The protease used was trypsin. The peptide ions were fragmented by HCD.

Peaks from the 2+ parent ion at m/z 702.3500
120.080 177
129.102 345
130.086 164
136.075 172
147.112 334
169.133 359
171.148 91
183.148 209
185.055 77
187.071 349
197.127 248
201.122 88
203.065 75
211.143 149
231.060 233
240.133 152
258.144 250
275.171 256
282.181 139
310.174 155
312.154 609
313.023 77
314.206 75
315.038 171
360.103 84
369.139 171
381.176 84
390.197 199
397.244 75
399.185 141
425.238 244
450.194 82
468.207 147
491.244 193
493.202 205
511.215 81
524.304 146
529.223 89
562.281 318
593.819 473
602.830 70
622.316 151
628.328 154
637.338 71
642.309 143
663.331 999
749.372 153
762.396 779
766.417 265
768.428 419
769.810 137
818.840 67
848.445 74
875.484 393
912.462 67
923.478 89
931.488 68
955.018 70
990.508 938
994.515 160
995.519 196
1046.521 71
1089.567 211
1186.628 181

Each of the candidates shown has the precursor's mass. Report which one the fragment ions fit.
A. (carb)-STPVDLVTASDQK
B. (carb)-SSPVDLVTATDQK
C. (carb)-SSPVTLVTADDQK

Pick B, (carb)-SSPVDLVTATDQK. Series b and y, matched ions: 4 for A, 15 for B and 9 for C.

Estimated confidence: 99%
Ions assigned: [(147.112, "y1 +K"), (275.171, "y2 +Q"), (390.197, "y3 +D"), (491.244, "y4 +T"), (562.281, "y5 +A"), (663.331, "y6 +T"), (762.396, "y7 +V"), (875.484, "y8 +L"), (990.508, "y9 +D"), (1089.567, "y10 +V"), (1186.628, "y11 +P"), (593.819, "y11^2"), (637.338, "y12^2 +S"), (529.223, "b5"), (642.309, "b6 +L"), (129.102, "y1-H2O"), (130.086, "y1-NH3"), (258.144, "y2-NH3"), (628.328, "y12-H2O^2"), (511.215, "b5-H2O"), (169.133, "internal PV-CO"), (197.127, "internal PV"), (201.122, "internal VT"), (312.154, "internal PVD"), (314.206, "internal LVT"), (399.185, "internal SPVD"), (425.238, "internal PVDL"), (524.304, "internal PVDLV")]